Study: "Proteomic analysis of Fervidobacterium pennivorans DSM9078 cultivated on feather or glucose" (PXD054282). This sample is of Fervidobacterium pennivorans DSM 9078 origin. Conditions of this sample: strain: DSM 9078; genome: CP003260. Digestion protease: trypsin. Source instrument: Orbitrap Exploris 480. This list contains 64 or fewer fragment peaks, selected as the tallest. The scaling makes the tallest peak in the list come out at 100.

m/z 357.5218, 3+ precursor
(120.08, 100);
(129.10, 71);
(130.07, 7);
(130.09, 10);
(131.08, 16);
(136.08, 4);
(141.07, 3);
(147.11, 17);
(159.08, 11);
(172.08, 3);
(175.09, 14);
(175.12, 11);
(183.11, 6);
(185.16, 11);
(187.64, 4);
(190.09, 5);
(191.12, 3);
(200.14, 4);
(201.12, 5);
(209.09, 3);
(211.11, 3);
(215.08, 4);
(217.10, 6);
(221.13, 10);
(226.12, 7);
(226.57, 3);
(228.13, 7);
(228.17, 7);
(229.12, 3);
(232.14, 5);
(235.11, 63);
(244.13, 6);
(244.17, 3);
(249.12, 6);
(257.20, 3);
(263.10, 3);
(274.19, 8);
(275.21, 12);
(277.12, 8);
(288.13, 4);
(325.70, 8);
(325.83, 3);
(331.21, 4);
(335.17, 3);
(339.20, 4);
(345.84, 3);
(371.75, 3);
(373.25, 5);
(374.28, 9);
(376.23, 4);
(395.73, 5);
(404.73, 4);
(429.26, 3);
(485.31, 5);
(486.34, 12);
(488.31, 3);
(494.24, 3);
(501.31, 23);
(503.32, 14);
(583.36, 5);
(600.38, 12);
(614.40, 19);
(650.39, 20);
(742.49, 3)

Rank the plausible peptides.
DFGTFEVKK (confidence 99%)

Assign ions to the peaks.
| m/z | ion |
|---|---|
| 147.11 | y_1 |
| 275.21 | y_2 |
| 374.28 | y_3 |
| 187.64 | y_3^2+ |
| 503.32 | y_4 |
| 650.39 | y_5 |
| 325.70 | y_5^2+ |
| 404.73 | y_7^2+ |
| 263.10 | b_2 |
| 129.10 | y_1-H2O |
| 130.09 | y_1-NH3 |
| 257.20 | y_2-H2O |
| 485.31 | y_4-H2O |
| 395.73 | y_7-H2O^2+ |
| 235.11 | a_2 |
| 131.08 | int(GT-CO) |
| 141.07 | int(GT-H2O) |
| 159.08 | int(GT) |
| 221.13 | int(TF-CO) |
| 228.17 | int(VK) |
| 249.12 | int(TF) |
| 277.12 | int(FE) |
| 120.08 | imm F |

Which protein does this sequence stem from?
Bacterial nucleoid DNA-binding protein (Ferpe_0009, H9U9H9), residues 46 to 54.

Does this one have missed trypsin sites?
1 altogether: after K8.

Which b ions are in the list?
b2.